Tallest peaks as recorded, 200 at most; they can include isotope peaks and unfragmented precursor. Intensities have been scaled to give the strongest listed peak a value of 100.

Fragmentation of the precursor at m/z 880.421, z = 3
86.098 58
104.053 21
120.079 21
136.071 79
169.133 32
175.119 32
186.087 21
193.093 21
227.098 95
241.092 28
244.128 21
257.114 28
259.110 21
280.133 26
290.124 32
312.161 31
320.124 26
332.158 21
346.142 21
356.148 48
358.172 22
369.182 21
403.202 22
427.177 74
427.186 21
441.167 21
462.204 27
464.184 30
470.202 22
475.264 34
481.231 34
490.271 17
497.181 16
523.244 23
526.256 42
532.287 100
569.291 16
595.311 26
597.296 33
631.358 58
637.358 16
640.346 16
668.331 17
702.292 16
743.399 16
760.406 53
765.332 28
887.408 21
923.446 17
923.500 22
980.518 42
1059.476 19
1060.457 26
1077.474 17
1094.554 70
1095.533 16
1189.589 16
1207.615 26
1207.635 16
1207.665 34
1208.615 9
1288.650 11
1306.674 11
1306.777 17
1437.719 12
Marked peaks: {"175.119": "y1", "475.264": "y5", "532.287": "y6", "631.358": "y7", "760.406": "y8", "923.446": "y9", "1207.615": "y12", "1306.674": "y13", "1437.719": "y14", "369.182": "b4", "668.331": "b7", "1189.589": "y12-18", "595.311": "y12-18^2", "1288.650": "y13-18", "346.142": "int(DMV)", "356.148": "int(PEE)", "427.186": "int(APEE)", "464.184": "int(NAYD)", "526.256": "int(PEEAV)", "597.296": "int(PEEAVA)", "86.098": "imm L/I", "104.053": "imm M", "1208.615": "y12 13C"}
Peptide matches:
1) AAPEEAVANAYDMVINGYEVGGGSVR [strong]
Molecular formula: C113H175N31O40S
Protein: Aspartate--tRNA ligase (aspS, A6TB35)
Protein positions: 464-489
Measured neutral mass: 2638.241 Da
Order not fixed by the main ion series: A1-E4, E5-V7, A8-D12, I15-G17, G22-V25

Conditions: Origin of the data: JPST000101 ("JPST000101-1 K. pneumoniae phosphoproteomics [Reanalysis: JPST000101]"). The sample under study is from Klebsiella pneumoniae. The sample: extract: phosphopeptide enrichment. Protein digestion was performed with trypsin. Mass spectrometer used: TripleTOF 5600.